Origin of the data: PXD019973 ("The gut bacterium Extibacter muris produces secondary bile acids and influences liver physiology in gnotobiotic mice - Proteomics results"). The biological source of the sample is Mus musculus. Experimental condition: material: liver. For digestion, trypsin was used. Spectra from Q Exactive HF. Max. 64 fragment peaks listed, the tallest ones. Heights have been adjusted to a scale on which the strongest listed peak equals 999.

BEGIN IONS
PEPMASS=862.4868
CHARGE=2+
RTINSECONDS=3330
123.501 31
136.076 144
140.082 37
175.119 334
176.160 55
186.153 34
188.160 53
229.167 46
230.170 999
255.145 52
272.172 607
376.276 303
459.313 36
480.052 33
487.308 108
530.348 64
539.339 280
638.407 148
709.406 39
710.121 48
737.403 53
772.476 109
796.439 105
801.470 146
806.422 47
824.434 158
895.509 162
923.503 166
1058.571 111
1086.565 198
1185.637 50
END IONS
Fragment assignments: {"y1 +K[TMT6plex]": 376.276, "y2 +Y": 539.339, "y3 +V": 638.407, "y4 +Y": 801.470, "b2 +K[TMT6plex]E": 487.308, "b4 +SY": 737.403, "b5 +S": 824.434, "b6 +V": 923.503, "b7 +Y": 1086.565, "b8 +V": 1185.637, "b5-H2O": 806.422, "a2": 459.313, "a4": 709.406, "a5": 796.439, "a6": 895.509, "a7": 1058.571, "immonium Y": 136.076, "cleaved tag": 230.170}
Ranked matches: {"K[TMT6plex]ESYSVYVYK[TMT6plex]": "moderate", "[TMT6plex]-KESYSVYVYK[TMT6plex]": "very weak"}
Localization is not certain.